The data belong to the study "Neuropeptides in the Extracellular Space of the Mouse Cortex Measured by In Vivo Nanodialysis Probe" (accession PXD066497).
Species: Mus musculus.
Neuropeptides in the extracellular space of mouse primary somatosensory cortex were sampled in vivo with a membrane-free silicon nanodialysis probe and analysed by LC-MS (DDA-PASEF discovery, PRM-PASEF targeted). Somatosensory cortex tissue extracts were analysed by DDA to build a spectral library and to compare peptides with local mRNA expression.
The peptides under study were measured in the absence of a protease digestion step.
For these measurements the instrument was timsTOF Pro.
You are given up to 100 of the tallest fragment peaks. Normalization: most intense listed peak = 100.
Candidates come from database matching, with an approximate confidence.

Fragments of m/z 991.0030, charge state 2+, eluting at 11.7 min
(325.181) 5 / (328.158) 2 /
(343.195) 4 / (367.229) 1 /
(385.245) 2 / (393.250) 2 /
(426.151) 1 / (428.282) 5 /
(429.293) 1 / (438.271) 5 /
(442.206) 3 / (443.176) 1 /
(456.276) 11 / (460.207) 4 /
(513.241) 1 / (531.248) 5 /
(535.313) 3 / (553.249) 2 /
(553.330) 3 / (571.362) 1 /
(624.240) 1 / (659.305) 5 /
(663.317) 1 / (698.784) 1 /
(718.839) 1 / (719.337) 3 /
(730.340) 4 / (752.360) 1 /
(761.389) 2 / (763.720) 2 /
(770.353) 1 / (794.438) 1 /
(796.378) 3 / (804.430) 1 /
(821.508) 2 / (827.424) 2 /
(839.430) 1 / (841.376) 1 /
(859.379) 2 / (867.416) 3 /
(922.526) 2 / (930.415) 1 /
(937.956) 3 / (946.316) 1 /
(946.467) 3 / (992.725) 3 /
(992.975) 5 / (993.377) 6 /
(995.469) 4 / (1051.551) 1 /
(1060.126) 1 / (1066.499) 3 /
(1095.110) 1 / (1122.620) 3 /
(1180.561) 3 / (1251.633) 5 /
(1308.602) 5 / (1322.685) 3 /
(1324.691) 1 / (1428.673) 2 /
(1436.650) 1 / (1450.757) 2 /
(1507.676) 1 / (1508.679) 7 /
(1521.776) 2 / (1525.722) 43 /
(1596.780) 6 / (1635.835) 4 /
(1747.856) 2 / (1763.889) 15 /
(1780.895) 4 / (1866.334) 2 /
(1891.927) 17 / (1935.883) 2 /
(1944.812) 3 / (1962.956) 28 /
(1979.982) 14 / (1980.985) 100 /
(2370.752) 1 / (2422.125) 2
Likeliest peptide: LGLTAPPGSKEAEAQANQQA - 99%
PTMs: none
Elemental formula: C83H137N25O31
Precursor error: +0.1 ppm
Matched intensity: 68%
Cleavages seen: 14 of 19
Annotation: p at 1980.985, y15 at 1525.722, b19 at 1891.927, b18 at 1763.889, b5 at 456.276, y15-NH3 at 1508.679, y16 at 1596.780, b13 at 1251.633, b5-H2O at 438.271, y6 at 659.305, a5 at 428.282, y5 at 531.248, b17 at 1635.835, y4 at 460.207, y7 at 730.340, int GLTA at 343.195, b6 at 553.330, b19²⁺ at 946.467, b19-NH3²⁺ at 937.956, b6-H2O at 535.313, b14 at 1322.685, b12 at 1122.620, b15 at 1450.757, b4 at 385.245, b16²⁺ at 761.389, y14 at 1428.673, y3-H2O at 328.158, b16 at 1521.776, y8 at 859.379, b10 at 922.526, b4-H2O at 367.229, y15-H2O at 1507.676, b11 at 1051.551, b9 at 794.438, y9 at 930.415, y8-H2O at 841.376, y4-NH3 at 443.176